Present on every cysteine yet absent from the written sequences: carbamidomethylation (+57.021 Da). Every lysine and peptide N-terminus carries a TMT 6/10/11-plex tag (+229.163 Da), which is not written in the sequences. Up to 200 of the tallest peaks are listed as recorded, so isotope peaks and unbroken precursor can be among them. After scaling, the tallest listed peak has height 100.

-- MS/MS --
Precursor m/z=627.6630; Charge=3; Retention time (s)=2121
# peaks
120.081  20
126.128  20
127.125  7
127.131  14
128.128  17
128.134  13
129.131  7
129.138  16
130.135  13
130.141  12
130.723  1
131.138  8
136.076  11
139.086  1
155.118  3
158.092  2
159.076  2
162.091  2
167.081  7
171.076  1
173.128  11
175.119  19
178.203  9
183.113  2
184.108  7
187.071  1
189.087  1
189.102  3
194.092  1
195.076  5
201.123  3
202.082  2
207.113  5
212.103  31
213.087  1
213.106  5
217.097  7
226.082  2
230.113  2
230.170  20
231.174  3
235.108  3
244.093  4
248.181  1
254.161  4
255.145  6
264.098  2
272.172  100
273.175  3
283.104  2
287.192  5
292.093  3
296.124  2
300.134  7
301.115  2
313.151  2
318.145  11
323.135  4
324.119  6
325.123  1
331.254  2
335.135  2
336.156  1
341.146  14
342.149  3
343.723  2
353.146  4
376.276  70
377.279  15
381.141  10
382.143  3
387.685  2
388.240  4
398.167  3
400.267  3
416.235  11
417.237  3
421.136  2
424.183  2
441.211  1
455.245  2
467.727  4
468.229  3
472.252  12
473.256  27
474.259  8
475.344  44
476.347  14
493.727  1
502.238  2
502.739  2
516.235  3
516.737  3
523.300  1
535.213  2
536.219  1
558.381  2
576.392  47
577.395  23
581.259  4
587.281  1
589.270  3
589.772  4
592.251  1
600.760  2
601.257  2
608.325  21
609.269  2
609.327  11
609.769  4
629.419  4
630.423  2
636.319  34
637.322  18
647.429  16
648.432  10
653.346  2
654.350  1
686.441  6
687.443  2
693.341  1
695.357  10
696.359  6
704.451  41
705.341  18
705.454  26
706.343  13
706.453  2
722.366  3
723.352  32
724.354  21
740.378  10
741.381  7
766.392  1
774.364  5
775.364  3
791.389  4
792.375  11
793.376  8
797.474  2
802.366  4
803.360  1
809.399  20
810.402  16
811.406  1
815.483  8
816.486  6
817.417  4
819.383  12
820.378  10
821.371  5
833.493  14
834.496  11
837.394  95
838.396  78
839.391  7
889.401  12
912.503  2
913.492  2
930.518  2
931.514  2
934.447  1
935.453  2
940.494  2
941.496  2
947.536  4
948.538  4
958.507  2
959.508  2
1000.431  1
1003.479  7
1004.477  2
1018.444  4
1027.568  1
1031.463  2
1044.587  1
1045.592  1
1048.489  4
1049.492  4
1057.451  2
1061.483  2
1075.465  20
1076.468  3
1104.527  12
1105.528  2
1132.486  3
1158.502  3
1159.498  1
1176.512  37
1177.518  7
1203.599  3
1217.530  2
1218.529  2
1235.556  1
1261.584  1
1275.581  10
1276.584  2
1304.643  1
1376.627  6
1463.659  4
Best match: GEGYSNPNEGATVK (near certain)
Modifications: only the fixed ones
Formula: C75[13C]8H131N19[15N]2O28
Calculated mass: 1879.9682 Da
Precursor mass error: -0.5 ppm
Intensity explained: 66%
Backbone bonds with an ion: 13 of 13
Species: Mus musculus
Observed mass: 1879.967 Da
Labelled peaks:
b6: 837.394
b6 isotope: 838.396
y1: 376.276
y3: 576.392
y2: 475.344
y5: 704.451
b4: 636.319
b5: 723.352
internal-NP: 212.103
b3: 473.256
y5 isotope: 705.454
y3 isotope: 577.395
a4: 608.325
b5 isotope: 724.354
intact tag: 230.170
tag reporter: 126.128
a6: 809.399
b4 isotope: 637.322
b5-H2O: 705.341
tag reporter: 128.128
tag reporter: 129.138
y4: 647.429
a6 isotope: 810.402
y1 isotope: 377.279
internal-PNE: 341.146
tag reporter: 127.131
y2 isotope: 476.347
y6: 833.493
tag reporter: 128.134
tag reporter: 130.135
b5-H2O isotope: 706.343
tag reporter: 130.141
b6-H2O: 819.383
internal-TV-CO: 173.128
a4 isotope: 609.327
imm Y: 136.076
b2: 416.235
y6 isotope: 834.496
a5: 695.357
y4 isotope: 648.432
tag reporter: 131.138
b3 isotope: 474.259
y6-H2O: 815.483
b6 2nd isotope: 839.391
tag reporter: 129.131
internal-NP-CO: 184.108
tag reporter: 127.125
y6-H2O isotope: 816.486
a5 isotope: 696.359
y5-H2O: 686.441
internal-NP isotope: 213.106
b1: 287.192
y7: 947.536
b8 isotope: 1049.492
y4-H2O: 629.419
y7 isotope: 948.538
a2: 388.240
b8: 1048.489
internal-PNE-H2O: 323.135
internal-NE: 244.093
internal-PNE isotope: 342.149
b2 isotope: 417.237
internal-PNEG: 398.167
internal-TV: 201.123
intact tag isotope: 231.174
y5-H2O isotope: 687.443
y3-H2O: 558.381
b10-NH3 isotope: 1218.529
internal-GAT: 230.113
b3-H2O: 455.245
internal-NEG: 301.115
internal-SN: 202.082
internal-TV-H2O: 183.113
y4-H2O isotope: 630.423
y7-NH3: 930.518
internal-NEG-H2O: 283.104
y5 2nd isotope: 706.453
b10-NH3: 1217.530
y7-NH3 isotope: 931.514
internal-NE-H2O: 226.082
y5-H2O++: 343.723
internal-EG-CO: 159.076
b7 isotope: 935.453
b8-NH3: 1031.463
internal-EG: 187.071
y8 isotope: 1045.592
y8: 1044.587
b7: 934.447
a6 2nd isotope: 811.406
y8-NH3: 1027.568

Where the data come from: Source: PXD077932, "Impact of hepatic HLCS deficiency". The sample is from Mus musculus. Proteolysis was carried out with trypsin. MS instrument: Orbitrap Fusion Lumos | fragmentation: HCD.